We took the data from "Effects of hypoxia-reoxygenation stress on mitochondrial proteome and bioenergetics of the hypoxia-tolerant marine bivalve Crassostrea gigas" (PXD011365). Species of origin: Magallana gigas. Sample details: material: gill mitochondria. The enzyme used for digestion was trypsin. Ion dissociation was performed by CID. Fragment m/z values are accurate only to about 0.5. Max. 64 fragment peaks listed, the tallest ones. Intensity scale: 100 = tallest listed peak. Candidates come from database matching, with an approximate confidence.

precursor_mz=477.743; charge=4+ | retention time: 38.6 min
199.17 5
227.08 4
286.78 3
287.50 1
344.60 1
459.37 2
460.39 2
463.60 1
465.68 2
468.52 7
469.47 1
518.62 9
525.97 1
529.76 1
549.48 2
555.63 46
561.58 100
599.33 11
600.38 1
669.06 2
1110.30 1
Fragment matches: 561.58 y14 3+; 599.33 y15 3+; 227.08 b2; 199.17 a2; 518.62 y13 3+ or y9 2+; 555.63 y14-H2O 3+ or y14-NH3 3+
Likeliest peptide: LIESEHYAYDDVAVKR - fairly high, 90%
Formula: C85H130N22O28
Backbone bonds with an ion: 2 of 15
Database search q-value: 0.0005
Species: Magallana gigas
Measured neutral mass: 1906.943 Da
Stretches of unproven order: E3-R16